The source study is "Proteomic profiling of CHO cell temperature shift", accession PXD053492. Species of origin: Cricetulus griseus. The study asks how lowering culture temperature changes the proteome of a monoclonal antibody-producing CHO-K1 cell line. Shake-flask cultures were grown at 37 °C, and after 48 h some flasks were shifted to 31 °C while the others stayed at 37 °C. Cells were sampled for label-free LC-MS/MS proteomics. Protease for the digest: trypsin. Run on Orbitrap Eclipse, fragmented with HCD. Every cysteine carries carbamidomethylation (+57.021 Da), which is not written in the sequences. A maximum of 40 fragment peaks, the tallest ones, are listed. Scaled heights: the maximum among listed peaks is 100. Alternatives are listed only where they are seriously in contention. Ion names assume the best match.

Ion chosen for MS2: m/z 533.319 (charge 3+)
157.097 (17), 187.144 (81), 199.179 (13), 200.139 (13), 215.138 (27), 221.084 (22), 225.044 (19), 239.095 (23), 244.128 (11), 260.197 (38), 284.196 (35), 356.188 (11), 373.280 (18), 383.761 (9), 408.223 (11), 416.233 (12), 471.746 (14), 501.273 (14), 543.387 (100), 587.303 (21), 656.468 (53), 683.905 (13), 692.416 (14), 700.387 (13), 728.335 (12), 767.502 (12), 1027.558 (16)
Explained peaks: 260.197 is y2 +LK, 373.280 is y3 +L, 187.144 is y3(2+), 543.387 is y5 +GL, 656.468 is y6 +L, 692.416 is y12(2+), 215.138 is b2 +TL, 587.303 is b5 +KDE, 700.387 is b6 +L, 471.746 is b8(2+) +NQ, 767.502 is y7-NH3, 683.905 is y12-NH3(2+), 244.128 is internal-KD, 284.196 is internal-LGL
Suggested sequence: TLKDELNQLGLLLK, 99%
Modified residues: none
Theoretical neutral mass: 1596.9451 Da
Bonds covered: 7 of 13
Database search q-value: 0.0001
Order taken from the database: T1-L2, K3-E5, N7-Q8, G10-L11, L13-K14